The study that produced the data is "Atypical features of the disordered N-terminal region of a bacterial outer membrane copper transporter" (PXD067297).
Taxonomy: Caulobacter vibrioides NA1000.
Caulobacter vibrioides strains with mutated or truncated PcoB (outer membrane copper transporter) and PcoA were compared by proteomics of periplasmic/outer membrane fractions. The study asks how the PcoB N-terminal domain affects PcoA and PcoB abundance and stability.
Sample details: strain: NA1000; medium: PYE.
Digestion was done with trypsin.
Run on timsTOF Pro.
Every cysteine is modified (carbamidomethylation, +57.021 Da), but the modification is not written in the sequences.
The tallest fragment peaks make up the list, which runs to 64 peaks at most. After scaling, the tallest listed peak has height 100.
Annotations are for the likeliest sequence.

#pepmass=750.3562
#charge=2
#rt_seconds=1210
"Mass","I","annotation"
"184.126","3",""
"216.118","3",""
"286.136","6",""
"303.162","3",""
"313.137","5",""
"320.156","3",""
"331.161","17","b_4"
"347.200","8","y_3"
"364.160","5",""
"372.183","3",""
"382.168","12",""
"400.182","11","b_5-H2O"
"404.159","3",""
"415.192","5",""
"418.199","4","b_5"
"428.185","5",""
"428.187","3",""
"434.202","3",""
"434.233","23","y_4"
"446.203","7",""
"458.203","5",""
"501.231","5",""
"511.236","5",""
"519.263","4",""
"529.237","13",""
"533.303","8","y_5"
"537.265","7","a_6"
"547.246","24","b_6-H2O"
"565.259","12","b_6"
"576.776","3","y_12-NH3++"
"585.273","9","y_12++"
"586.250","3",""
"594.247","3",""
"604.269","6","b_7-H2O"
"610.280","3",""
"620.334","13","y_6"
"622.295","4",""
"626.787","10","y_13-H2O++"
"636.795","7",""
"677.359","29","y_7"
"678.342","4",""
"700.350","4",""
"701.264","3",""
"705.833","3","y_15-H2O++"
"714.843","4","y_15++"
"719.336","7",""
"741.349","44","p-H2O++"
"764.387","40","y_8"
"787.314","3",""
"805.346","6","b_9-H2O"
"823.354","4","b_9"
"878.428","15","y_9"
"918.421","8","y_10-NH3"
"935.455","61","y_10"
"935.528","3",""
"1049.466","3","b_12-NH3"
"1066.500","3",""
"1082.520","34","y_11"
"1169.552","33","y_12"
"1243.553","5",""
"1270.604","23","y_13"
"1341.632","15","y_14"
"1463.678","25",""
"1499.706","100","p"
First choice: ASATSFGNSGSVSATR - very strong, 99%
Theoretical neutral mass: 1498.7012 Da; Share of listed intensity explained: 77%; Bond coverage: 13 of 15; Organism: Caulobacter vibrioides; Peptide ends: one end was not made by the enzyme; Order taken from the database: A14-R16